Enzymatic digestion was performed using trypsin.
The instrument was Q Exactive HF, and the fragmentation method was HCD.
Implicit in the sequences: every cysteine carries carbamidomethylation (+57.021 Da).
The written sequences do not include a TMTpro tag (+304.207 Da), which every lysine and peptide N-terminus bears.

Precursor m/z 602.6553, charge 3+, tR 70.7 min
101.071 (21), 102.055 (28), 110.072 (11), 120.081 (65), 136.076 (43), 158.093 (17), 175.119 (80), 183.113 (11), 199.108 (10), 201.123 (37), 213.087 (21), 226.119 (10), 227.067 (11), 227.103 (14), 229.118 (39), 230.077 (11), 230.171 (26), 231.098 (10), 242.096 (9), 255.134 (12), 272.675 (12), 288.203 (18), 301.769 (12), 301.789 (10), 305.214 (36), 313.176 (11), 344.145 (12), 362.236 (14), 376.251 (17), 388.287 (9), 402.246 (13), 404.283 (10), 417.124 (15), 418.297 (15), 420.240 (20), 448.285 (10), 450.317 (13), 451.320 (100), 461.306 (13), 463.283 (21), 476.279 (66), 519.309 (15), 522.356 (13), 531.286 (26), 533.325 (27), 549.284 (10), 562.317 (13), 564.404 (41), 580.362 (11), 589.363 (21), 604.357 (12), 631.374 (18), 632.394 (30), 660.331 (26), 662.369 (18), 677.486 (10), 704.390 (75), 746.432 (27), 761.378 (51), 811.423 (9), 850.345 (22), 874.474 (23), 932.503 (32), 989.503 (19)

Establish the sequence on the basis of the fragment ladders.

Neutral precursor mass: 1804.944 Da, from m/z 602.6553 at charge 3+.

y series, read from the C-terminus, starting from water plus a proton (19.018):
y1 175.119: +156.101 = R
y2 288.203: +113.084 = L/I
y3 402.246: +114.043 = N
y4 531.286: +129.040 = E
y5 660.331: +129.045 = E
y6 761.378: +101.047 = T
Subtract the last y ion from the whole peptide (MH+): 1044.57 = an open gap

b ions in order from the N-terminus, measured from a proton (1.007):
b1 362.236: +361.229 = G with the terminal +304.21
b2 476.279: +114.043 = N
b3 589.363: +113.084 = L/I
b4 704.390: +115.027 = D
b6 932.503: +228.113 = a gap that fits D + L/I, or E + V, or M + P (order open)

b 932.503 plus y 761.378 differs from the neutral mass plus two protons by 113.08 = L/I

Result: GNLD<228.113>LTEENLR, incomplete where a mass is shown. L stands for leucine or isoleucine, which have the same mass.

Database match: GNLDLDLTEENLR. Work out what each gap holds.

228.113 = LD (calculated 228.111)
The whole peptide comes to 1804.949 Da, against 1804.944 measured.

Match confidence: almost certain, 99%
Explained peaks:
m/z 102.055: immonium E
m/z 158.093: y1-NH3
m/z 175.119: y1
m/z 288.203: y2
m/z 305.214: whole tag
m/z 344.145: int(DLD)
m/z 362.236: b1
m/z 402.246: y3
m/z 448.285: a2
m/z 476.279: b2
m/z 531.286: y4
m/z 589.363: b3
m/z 660.331: y5
m/z 704.390: b4
m/z 761.378: y6
m/z 932.503: b6